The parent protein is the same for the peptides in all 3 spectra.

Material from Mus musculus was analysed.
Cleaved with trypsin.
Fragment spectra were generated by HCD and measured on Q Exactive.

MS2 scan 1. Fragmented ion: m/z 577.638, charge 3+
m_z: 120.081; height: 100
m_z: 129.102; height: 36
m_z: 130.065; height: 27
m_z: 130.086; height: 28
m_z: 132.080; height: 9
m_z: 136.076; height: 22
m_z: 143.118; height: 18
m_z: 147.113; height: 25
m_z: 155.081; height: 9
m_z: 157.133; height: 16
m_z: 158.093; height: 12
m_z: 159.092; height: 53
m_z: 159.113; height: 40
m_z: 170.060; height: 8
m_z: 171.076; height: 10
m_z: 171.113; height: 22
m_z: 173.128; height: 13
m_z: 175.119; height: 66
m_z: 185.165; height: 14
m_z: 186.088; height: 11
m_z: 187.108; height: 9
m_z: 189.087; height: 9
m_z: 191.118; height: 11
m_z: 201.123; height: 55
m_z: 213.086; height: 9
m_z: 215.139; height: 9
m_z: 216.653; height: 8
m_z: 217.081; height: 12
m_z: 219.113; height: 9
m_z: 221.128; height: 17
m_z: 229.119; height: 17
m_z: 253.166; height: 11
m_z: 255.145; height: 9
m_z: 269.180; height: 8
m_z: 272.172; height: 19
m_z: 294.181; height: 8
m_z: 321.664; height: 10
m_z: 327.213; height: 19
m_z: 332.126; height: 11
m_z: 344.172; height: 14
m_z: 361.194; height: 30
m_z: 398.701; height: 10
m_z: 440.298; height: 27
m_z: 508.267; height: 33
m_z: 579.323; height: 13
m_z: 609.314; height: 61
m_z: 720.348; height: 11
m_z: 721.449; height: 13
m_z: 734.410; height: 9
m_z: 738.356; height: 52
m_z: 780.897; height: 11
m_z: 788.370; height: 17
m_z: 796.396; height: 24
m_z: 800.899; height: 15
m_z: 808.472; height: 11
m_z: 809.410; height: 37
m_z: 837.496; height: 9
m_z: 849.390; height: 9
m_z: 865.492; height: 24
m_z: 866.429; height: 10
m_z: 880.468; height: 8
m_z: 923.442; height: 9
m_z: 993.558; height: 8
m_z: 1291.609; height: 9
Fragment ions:
Imm-F: 120.08
y1: 175.12
y4: 609.31
Imm-W: 159.09
y5: 738.36
y14^2+: 809.41
y3: 508.27
y2: 361.19
b4: 440.30
b9: 865.49
b2: 171.11
int GIR: 327.21
a2: 143.12
y14-17^2+: 800.90
y2-17: 344.17
y1-17: 158.09
y5-18: 720.35
int GQ: 186.09
y13^2+: 780.90
b8: 808.47
y11: 1291.61
y7: 923.44
y6-17: 849.39
a9: 837.50
b10: 993.56
b5^2+: 269.18
Leading candidate: LGIRPPSSGQETFWR
Conf.: almost certain
Close rivals: none

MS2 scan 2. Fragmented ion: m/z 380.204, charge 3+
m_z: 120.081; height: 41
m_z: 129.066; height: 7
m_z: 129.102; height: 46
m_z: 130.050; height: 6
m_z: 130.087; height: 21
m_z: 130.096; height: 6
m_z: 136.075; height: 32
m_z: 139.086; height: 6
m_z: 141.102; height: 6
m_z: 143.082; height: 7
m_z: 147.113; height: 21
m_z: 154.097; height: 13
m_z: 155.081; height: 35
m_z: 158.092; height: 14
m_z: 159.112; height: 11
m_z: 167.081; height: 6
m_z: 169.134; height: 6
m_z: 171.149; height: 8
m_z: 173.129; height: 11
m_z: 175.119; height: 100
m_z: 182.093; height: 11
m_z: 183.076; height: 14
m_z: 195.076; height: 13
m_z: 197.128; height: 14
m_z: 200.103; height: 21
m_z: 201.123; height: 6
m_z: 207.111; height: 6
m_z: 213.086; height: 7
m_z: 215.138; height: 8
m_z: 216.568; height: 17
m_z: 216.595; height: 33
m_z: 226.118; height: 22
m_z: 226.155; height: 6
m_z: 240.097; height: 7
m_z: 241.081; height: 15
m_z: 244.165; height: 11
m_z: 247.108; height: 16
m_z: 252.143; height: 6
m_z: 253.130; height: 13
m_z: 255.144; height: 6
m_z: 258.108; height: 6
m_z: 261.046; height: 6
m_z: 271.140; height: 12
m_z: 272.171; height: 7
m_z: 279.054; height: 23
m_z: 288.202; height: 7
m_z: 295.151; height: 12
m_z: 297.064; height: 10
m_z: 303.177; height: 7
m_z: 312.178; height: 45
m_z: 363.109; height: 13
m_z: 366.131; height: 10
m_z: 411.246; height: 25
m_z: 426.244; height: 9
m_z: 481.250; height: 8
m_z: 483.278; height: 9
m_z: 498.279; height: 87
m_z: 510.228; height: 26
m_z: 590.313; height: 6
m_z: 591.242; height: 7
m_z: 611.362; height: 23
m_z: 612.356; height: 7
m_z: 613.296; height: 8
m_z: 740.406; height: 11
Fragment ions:
y1: 175.12
y4: 498.28
y2: 312.18
b5-18: 510.23
y3: 411.25
y5: 611.36
b2: 200.10
y1-17: 158.09
b2-17: 183.08
b3-18: 253.13
y2-17: 295.15
b3: 271.14
int LS-28: 173.13
b2-18: 182.09
y6: 740.41
y4-17: 481.25
int AA: 143.08
int QE-18: 240.10
int QE: 258.11
int LS: 201.12
Leading candidate: QAAQELSVHR
Conf.: almost certain
Close rivals: none

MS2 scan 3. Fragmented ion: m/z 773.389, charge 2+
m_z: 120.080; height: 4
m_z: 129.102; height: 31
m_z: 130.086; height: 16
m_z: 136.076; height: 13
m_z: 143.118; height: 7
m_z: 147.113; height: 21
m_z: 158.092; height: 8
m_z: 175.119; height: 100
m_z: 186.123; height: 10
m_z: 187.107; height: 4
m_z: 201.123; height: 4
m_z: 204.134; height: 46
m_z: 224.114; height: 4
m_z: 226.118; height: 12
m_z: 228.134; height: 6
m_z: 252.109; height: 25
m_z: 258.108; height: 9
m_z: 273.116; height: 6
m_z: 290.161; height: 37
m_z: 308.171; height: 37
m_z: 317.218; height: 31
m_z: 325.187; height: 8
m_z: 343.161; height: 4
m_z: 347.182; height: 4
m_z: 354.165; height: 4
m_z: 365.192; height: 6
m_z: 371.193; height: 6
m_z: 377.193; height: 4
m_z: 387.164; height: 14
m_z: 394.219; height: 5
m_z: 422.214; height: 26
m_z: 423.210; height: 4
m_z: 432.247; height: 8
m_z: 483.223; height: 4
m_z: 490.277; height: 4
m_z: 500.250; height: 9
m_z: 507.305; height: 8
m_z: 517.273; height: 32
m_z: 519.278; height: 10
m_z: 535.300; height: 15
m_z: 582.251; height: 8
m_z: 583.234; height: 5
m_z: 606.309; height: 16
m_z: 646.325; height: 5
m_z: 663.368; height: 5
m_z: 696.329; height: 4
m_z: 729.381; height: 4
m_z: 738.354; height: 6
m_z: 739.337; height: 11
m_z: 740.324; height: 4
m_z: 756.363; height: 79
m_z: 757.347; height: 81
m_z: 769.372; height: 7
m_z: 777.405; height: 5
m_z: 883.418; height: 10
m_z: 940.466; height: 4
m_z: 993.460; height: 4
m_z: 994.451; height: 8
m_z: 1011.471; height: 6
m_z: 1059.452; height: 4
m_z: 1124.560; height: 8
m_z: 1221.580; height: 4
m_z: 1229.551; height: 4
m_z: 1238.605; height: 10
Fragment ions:
y2: 204.13
b3: 308.17
b3-18: 290.16
y1-18: 129.10
y3: 317.22
b4: 422.21
int HN: 252.11
y1: 147.11
y1-17: 130.09
y6: 606.31
b5: 535.30
Imm-Y: 136.08
y11: 1238.61
y8: 883.42
y5: 519.28
y2-18: 186.12
y10: 1124.56
y4: 432.25
y9-17: 994.45
a5: 507.31
y7: 769.37
a2: 143.12
int LHN: 365.19
y9: 1011.47
int NL: 228.13
b7: 777.41
a4: 394.22
b6-17: 646.33
b11: 1229.55
y2-17: 187.11
b8: 940.47
y9-18: 993.46
y11-17: 1221.58
int HN-28: 224.11
Leading candidate: GLHNLQNYSSDLGK
Conf.: almost certain
Close rivals: none

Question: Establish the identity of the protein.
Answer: Protein timeless homolog (Timeless, Q9R1X4).

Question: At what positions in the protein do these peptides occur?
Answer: GLHNLQNYSSDLGK (300-313), QAAQELSVHR (323-332), LGIRPPSSGQETFWR (1064-1078).

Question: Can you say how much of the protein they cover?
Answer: 39 of 1197 amino acid residues (3%).